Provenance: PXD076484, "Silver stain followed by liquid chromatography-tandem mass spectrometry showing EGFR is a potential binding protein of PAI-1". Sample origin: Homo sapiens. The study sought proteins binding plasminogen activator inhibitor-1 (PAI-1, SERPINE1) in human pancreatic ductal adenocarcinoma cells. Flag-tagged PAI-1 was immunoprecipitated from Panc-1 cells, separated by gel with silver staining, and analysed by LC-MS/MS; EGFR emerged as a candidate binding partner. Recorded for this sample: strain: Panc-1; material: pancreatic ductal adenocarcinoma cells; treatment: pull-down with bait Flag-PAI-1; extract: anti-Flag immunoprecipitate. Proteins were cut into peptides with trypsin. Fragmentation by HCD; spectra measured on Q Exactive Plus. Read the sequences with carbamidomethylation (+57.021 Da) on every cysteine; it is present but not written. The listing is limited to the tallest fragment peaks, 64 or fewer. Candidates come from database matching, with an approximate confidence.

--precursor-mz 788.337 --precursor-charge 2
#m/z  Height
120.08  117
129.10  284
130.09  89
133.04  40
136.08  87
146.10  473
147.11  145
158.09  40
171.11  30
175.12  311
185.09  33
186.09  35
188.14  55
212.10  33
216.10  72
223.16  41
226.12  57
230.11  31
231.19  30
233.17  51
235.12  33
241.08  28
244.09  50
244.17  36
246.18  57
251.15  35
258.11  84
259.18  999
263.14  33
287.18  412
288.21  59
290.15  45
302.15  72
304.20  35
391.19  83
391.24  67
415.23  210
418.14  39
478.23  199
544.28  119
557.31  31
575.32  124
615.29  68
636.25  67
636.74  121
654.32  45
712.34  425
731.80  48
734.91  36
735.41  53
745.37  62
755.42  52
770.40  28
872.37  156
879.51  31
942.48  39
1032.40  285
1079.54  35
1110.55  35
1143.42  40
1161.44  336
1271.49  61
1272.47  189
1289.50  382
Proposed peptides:
  (+26.02)-LFQECCPHSTDR: 0.30
Interpreted peaks: 120.08 is immonium F, 133.04 is immonium C(cam), 158.09 is y1-NH3, 175.12 is y1, 230.11 is QE-CO internal, 235.12 is PH internal, 258.11 is QE internal, 259.18 is a2, 287.18 is b2, 290.15 is y2, 391.19 is y3, 415.23 is b3, 418.14 is QEC internal, 478.23 is y4, 544.28 is b4, 615.29 is y5, 636.25 is y10-H2O(2+), 636.74 is y10-NH3(2+), 712.34 is y6, 872.37 is y7, 1032.40 is y8, 1143.42 is y9-H2O, 1161.44 is y9, 1271.49 is y10-H2O, 1272.47 is y10-NH3, 1289.50 is y10